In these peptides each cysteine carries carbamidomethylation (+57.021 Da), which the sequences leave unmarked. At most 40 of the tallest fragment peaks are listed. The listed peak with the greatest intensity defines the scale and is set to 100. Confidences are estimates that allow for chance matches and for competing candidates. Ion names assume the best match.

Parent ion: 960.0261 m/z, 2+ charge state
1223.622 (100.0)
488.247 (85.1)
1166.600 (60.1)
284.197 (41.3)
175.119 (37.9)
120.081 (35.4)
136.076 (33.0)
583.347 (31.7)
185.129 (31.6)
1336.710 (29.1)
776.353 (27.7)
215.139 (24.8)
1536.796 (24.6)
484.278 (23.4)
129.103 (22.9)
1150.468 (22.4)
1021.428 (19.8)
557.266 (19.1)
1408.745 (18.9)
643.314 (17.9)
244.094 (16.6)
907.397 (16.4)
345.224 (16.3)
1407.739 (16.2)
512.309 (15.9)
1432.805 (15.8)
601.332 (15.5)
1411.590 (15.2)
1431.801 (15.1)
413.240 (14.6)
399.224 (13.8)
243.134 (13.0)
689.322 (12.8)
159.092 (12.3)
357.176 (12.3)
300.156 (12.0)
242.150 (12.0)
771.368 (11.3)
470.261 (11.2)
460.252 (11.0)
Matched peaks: y1 +R 175.119, y4 +PSE 488.247, y5 +L 601.332, y10 1166.600, y11 +G 1223.622, y12 +L 1336.710, y13 +A 1407.739, y14 +E 1536.796, b2 +LA 185.129, b3 +V 284.197, b5 +VE 512.309, b6 +A 583.347, b14 1431.801, ALG internal 242.150, VEA internal 300.156, AVVE internal 399.224, VEAL internal 413.240, y13 isotope 1408.745, b14 isotope 1432.805
Proposed peptide: LAVVEALGPMSHLLPSER, confident
PTMs: none
Molecular formula: C85H143N23O25S
Error: +1.6 ppm
Backbone bonds with an ion: 10 of 17
Source protein: Maestro heat-like repeat-containing protein family member 1 (MROH1, Q8NDA8)
Residues: 241-258
Protein's organism: Homo sapiens
Neutral mass: 1918.038 Da

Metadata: The sample was prepared from Homo sapiens. The sample: material: kidney tissue; method: LC-MS/MS, Q Exactive HF. Proteolytic enzyme: trypsin. Tandem mass spectra were obtained by HCD.